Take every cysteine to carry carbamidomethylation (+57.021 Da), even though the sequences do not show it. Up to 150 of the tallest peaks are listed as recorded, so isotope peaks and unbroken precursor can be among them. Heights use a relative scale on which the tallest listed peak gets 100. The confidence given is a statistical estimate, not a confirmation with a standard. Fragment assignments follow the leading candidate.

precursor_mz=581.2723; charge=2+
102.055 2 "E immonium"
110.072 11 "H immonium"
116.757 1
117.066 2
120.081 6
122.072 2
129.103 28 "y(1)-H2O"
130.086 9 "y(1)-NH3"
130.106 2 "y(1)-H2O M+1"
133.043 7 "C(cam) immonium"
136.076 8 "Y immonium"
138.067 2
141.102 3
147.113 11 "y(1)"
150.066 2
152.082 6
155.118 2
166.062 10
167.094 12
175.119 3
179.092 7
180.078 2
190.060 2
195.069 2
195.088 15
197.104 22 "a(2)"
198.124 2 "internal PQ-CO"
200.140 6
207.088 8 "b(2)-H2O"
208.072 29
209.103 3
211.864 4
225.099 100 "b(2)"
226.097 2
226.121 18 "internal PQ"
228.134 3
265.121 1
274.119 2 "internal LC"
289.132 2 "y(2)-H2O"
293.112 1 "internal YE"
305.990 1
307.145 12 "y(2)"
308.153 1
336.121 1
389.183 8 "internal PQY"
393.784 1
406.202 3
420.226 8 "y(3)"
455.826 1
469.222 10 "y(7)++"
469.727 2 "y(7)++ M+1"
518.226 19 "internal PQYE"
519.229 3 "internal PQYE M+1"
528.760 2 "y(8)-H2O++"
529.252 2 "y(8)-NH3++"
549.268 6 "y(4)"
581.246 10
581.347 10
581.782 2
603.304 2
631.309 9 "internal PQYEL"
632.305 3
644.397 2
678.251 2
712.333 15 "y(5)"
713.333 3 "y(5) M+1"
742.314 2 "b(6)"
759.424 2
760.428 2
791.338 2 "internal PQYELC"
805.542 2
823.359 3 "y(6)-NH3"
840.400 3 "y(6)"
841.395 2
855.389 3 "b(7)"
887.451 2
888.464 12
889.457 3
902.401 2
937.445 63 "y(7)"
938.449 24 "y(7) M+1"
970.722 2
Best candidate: SHPQYELCK
How sure: 0.99
Also possible: none
Modifications: only the fixed ones | Elemental formula: C50H76N14O16S | Precursor mass error: +1.4 ppm | Share of listed intensity explained: 69% | Neutral mass: 1160.530 Da

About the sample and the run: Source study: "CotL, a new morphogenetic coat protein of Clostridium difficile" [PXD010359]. The sample comes from Clostridioides difficile 630. The sample: strain: 630; material: spores; extract: total spore proteins, urea 8 M. Protein cleavage by trypsin. Setup: Q Exactive HF, HCD.